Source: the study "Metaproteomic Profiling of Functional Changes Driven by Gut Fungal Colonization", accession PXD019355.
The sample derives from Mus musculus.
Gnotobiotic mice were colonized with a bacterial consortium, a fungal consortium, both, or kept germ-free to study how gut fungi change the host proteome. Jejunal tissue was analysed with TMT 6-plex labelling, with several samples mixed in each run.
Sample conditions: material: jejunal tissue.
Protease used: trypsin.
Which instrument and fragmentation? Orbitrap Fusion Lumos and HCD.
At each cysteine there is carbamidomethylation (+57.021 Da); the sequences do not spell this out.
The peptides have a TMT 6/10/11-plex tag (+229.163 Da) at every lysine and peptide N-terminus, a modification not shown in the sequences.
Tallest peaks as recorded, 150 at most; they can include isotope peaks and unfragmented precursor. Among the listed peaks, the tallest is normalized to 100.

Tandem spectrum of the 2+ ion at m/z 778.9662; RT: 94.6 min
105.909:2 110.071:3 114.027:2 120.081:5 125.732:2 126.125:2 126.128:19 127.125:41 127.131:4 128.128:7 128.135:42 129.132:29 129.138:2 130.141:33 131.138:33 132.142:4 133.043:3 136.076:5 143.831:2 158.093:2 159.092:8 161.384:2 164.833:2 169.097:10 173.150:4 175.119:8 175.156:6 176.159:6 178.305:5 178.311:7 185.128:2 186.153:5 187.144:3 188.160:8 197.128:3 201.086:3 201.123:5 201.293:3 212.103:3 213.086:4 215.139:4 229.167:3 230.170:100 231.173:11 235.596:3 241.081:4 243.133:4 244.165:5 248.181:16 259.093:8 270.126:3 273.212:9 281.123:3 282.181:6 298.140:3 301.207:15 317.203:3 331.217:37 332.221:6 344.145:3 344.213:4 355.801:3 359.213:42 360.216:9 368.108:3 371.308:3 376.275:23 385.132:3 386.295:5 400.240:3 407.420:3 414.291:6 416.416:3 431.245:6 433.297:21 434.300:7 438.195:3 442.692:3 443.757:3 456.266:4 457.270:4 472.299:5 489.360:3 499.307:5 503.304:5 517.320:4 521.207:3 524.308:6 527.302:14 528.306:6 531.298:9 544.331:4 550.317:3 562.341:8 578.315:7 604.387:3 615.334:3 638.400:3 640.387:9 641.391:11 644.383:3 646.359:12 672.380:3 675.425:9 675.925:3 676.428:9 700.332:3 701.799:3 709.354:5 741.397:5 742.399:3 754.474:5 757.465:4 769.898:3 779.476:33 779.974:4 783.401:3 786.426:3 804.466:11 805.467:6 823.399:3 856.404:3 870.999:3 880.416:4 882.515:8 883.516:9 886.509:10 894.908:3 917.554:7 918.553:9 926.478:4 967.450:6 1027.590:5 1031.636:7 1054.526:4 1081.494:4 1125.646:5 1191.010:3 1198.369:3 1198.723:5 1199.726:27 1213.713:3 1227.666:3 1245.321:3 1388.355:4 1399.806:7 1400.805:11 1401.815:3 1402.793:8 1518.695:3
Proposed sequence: EPALLELEGK (99%)
PTMs: only the fixed ones
Elemental formula: C65[13C]8H123N13[15N]2O21
Calculated mass: 1555.9227 Da
Organism: Mus musculus
Peaks accounted for:
* 126.125 = tag reporter
* 126.128 = tag reporter
* 127.125 = tag reporter
* 127.131 = tag reporter
* 128.128 = tag reporter
* 128.135 = tag reporter
* 129.132 = tag reporter
* 129.138 = tag reporter
* 130.141 = tag reporter
* 131.138 = tag reporter
* 132.142 = tag reporter isotope
* 230.170 = intact tag
* 231.173 = intact tag isotope
* 282.181 = internal PAL
* 331.217 = a1
* 332.221 = a1 isotope
* 359.213 = b1
* 360.216 = b1 isotope
* 376.275 = y1
* 433.297 = y2
* 434.300 = y2 isotope
* 456.266 = b2
* 499.307 = a3
* 524.308 = internal PALLE
* 527.302 = b3
* 528.306 = b3 isotope
* 544.331 = y3-H2O
* 562.341 = y3
* 640.387 = b4
* 675.425 = y4
* 804.466 = y5
* 805.467 = y5 isotope
* 882.515 = b6
* 883.516 = b6 isotope
* 917.554 = y6
* 1198.723 = y9